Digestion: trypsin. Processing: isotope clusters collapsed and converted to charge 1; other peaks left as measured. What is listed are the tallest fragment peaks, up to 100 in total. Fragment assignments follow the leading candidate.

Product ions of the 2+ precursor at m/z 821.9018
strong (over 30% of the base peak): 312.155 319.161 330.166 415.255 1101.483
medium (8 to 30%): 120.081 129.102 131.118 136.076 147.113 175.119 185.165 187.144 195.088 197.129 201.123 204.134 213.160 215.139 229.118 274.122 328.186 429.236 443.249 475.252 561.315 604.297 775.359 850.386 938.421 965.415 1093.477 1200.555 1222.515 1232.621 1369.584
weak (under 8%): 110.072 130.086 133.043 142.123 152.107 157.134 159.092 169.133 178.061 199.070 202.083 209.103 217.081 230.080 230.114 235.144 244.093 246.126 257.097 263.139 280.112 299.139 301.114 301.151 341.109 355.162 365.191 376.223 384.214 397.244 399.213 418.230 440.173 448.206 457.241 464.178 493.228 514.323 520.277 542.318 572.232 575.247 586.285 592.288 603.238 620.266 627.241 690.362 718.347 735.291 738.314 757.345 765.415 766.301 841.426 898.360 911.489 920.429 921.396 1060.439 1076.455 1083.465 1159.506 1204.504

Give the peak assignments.
* 147.113 = y1+ +K
* 204.134 = y2+ +G
* 319.161 = y3+ +N(+0.98)
* 418.230 = y4+ +V
* 475.252 = y5+ +G
* 604.297 = y6+ +E
* 775.359 = y8+ +GN
* 938.421 = y9+ +Y
* 1101.483 = y10+ +Y
* 1200.555 = y11+ +V
* 215.139 = b2+ +LT
* 330.166 = b3+ +D
* 443.249 = b4+ +I
* 542.318 = b5+ +V
* 129.102 = y1-H2O+
* 130.086 = y1-NH3+
* 301.151 = y3-H2O+
* 586.285 = y6-H2O+
* 757.345 = y8-H2O+
* 921.396 = y9-NH3+
* 1083.465 = y10-H2O+
* 197.129 = b2-H2O+
* 312.155 = b3-H2O+
* 187.144 = a2+
* 415.255 = a4+
* 514.323 = a5+
* 185.165 = int(IV-CO)
* 199.070 = int(TD-H2O)
* 201.123 = int(DI-CO)
* 213.160 = int(IV)
* 217.081 = int(TD)
* 229.118 = int(DI)
* 235.144 = int(VY-CO)
* 244.093 = int(NE)
* 263.139 = int(VY)
* 301.114 = int(GNE)
* 328.186 = int(DIV)
* 376.223 = int(IVY)
* 429.236 = int(TDIV)
* 464.178 = int(YGNE)
* 136.076 = imm Y

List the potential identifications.
* LTDIVYYGNEGVN(+0.98)GK: firm

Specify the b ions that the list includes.
b2, b3, b4 and b5.

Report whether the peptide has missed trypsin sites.
Missed sites: 0.